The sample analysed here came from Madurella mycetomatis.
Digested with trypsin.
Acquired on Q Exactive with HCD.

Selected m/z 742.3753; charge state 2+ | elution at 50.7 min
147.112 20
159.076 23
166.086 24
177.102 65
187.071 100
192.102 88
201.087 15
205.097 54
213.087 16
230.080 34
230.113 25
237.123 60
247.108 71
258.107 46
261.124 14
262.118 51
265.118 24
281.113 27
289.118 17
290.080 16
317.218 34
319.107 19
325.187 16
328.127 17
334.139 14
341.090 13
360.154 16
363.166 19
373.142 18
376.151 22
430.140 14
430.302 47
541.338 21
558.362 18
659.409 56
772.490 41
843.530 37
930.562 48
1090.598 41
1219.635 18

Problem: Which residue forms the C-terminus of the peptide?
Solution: Lysine (K)

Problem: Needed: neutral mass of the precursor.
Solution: Neutral mass: 1482.736 Da; formula: (m/z − 1.00728) × 2.

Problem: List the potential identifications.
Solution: YTEC[+57.0215]SALTQLGLK (confidence 0.99)

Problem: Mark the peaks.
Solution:
| m/z | ion |
|---|---|
| 147.112 | y_1 |
| 159.076 | int SA |
| 230.113 | int TQ |
| 237.123 | a_2 |
| 247.108 | b_2-18 |
| 265.118 | b_2 |
| 290.080 | int EC[+57.0215] |
| 317.218 | y_3 |
| 319.107 | int C[+57.0215]SA |
| 376.151 | b_3-18 |
| 430.302 | y_4 |
| 541.338 | y_5-17 |
| 558.362 | y_5 |
| 659.409 | y_6 |
| 772.490 | y_7 |
| 843.530 | y_8 |
| 930.562 | y_9 |
| 1090.598 | y_10 |
| 1219.635 | y_11 |

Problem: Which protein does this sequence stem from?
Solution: Ras-related C3 botulinum toxin substrate 1 (MMYC01_202059, A0A175WB80), residues 160 to 172.